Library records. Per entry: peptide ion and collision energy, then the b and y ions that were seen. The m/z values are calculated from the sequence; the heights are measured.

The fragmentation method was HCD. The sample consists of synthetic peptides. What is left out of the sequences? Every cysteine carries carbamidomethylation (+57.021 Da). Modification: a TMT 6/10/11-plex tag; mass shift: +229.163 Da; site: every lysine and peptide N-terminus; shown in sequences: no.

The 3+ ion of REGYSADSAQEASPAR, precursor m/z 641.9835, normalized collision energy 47
172.108 3 y3(2+)
175.119 57 y1
193.639 6 b1(2+)
246.156 5 y2
258.161 4 b2(2+)
286.671 8 b3(2+)
343.209 29 y3
368.203 5 b4(2+)
386.271 7 b1
411.719 15 b5(2+)
430.241 21 y4
447.238 9 b6(2+)
501.278 43 y5
504.751 100 b7(2+)
515.314 2 b2
548.267 19 b8(2+)
572.335 2 b3
583.786 8 b9(2+)
630.321 20 y6
647.815 7 b10(2+)
712.336 3 b11(2+)
735.399 3 b4
758.379 10 y7
822.431 3 b5
829.416 5 y8
893.468 2 b6
916.448 7 y9
1008.495 14 b7
1031.475 2 y10
1095.527 3 b8
1102.512 1 y11
1166.564 2 b9

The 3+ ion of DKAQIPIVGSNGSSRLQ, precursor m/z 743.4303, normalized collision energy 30
147.076 4 y1
260.160 2 y2
345.197 5 b1
351.731 2 b2(2+)
387.250 4 b3(2+)
451.279 83 b4(2+)
502.760 2 y10(2+)
503.294 2 y4
507.821 100 b5(2+)
556.347 18 b6(2+)
590.326 2 y5
607.828 15 y12(2+)
612.889 38 b7(2+)
647.347 5 y6
662.424 19 b8(2+)
664.370 1 y13(2+)
690.934 6 b9(2+)
734.450 3 b10(2+)
761.390 4 y7
773.492 2 b3
791.472 2 b11(2+)
848.422 5 y8
901.551 8 b4
905.444 23 y9
942.547 2 y16(2+)
1004.512 16 y10
1014.635 11 b5
1117.596 4 y11
1214.649 30 y12
1327.733 2 y13

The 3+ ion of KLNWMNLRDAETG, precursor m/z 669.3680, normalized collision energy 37
177.087 37 y2
294.218 56 b1(2+)
350.760 33 b2(2+)
407.781 100 b3(2+)
500.821 54 b4(2+)
566.341 44 b5(2+)
587.428 19 b1
623.363 82 b6(2+)
648.295 9 y6
679.905 23 b7(2+)
700.512 4 b2
757.955 3 b8(2+)
761.379 13 y7
814.555 12 b3
875.422 29 y8
915.508 8 b11(2+)
1000.634 3 b4
1006.462 30 y9
1192.542 16 y10
1306.584 13 y11
1419.669 10 y12

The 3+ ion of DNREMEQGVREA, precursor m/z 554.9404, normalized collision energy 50
308.174 15 b3(2+)
345.197 100 b1
372.696 21 b4(2+)
375.199 12 y3
438.216 12 b5(2+)
459.240 32 b2
474.267 5 y4
502.737 44 b6(2+)
531.289 24 y5
566.766 26 b7(2+)
595.277 38 b8(2+)
644.811 4 b9(2+)
659.347 23 y6
659.812 8 y11(2+)
788.390 15 y7
919.430 13 y8
1048.473 5 y9

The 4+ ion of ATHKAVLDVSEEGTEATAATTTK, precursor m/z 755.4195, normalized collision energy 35
301.207 3 b1
323.208 3 b5(3+)
356.231 3 b6(3+)
376.276 58 y1
393.925 3 b7(3+)
402.255 6 b2
432.268 20 b8(3+)
448.790 8 b4(2+)
465.290 14 b9(3+)
477.323 90 y2
484.308 13 b5(2+)
494.301 12 b10(3+)
533.842 35 b6(2+)
537.315 14 b11(3+)
539.314 3 b3
578.371 79 y3
580.330 35 b12(3+)
590.384 32 b7(2+)
599.337 30 b13(3+)
612.338 2 y10(2+)
633.019 20 b14(3+)
647.898 99 b8(2+)
676.033 22 b15(3+)
679.419 100 y4
697.432 79 b9(2+)
699.712 8 b16(3+)
733.395 15 b17(3+)
740.948 45 b10(2+)
750.456 83 y5
757.074 2 b18(3+)
805.469 80 b11(2+)
821.493 33 y6
869.991 76 b12(2+)
896.572 2 b4
898.501 68 b13(2+)
922.541 21 y7
949.025 41 b14(2+)
967.609 2 b5
993.578 8 y8
1013.547 46 b15(2+)
1049.065 24 b16(2+)
1066.677 3 b6
1099.589 6 b17(2+)
1122.620 3 y9
1135.107 3 b18(2+)
1170.626 3 b19(2+)
1179.761 2 b7
1294.788 4 b8
1393.857 2 b9